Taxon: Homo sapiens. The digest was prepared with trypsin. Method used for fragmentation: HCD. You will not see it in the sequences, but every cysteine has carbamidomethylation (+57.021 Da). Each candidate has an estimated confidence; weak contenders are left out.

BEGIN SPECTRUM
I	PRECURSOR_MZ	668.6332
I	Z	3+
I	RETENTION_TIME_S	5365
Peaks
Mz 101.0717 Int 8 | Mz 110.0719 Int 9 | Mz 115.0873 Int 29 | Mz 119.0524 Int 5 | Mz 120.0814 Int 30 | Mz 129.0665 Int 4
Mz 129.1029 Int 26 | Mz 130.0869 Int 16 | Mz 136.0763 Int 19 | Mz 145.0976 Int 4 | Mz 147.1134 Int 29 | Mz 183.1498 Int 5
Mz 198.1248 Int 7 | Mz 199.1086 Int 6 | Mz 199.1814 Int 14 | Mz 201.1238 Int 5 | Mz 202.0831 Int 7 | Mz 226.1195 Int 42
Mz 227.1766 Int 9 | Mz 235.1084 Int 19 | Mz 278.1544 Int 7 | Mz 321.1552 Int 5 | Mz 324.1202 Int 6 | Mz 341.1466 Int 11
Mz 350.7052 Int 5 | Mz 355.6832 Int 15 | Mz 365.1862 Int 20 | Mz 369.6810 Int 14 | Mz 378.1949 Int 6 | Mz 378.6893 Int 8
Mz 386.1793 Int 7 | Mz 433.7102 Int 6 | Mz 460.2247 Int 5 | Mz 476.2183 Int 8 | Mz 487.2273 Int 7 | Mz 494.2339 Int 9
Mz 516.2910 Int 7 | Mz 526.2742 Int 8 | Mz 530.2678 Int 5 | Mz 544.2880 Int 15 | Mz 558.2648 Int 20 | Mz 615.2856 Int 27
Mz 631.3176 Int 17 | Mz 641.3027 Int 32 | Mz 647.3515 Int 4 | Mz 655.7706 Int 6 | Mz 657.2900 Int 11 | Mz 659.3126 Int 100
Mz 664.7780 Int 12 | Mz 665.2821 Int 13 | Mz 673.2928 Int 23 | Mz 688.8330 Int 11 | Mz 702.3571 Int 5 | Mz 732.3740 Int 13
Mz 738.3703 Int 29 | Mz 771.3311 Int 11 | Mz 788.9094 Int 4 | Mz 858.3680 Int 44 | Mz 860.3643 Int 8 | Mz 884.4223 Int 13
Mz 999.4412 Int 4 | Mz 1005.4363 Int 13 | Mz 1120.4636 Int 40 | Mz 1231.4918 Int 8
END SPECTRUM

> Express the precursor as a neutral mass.
The m/z less the proton mass (1.00728), all multiplied by 3, is 2002.878 Da.

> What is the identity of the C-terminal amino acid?
Residue: lysine (K).

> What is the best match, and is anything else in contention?
DNRTATPQN[+0.9840]FSNYESMK, very high, 99%

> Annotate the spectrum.
659.3126 b6 | 858.3680 y7 | 226.1195 int(PQ) | 1120.4636 y9 | 641.3027 b6-H2O | 120.0814 immonium F | 147.1134 y1 | 129.1029 y1-H2O | 673.2928 y11^2 | 365.1862 y3 | 558.2648 b5 | 235.1084 int(FS) | 136.0763 immonium Y | 631.3176 a6 | 130.0869 y1-NH3 | 369.6810 b7-H2O^2 | 665.2821 y11-NH3^2+i | 884.4223 b8 | 1005.4363 y8 | 664.7780 y11-NH3^2 | 771.3311 y6 | 341.1466 int(PQN[+0.9840]) | 657.2900 y5 | 494.2339 y4 | 1231.4918 y10-NH3 | 378.6893 b7^2 | 476.2183 y4-H2O | 101.0717 immonium Q | 202.0831 a2 | 278.1544 y2 | 198.1248 int(PQ-CO) | 386.1793 b3 | 487.2273 b4 | 433.7102 b8-H2O^2 | 199.1086 int(TP) | 530.2678 a5 | 321.1552 b6-H2O^2

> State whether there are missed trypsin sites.
Uncut after R3; total 1.

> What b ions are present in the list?
b3, b4, b5, b6, b7 and b8.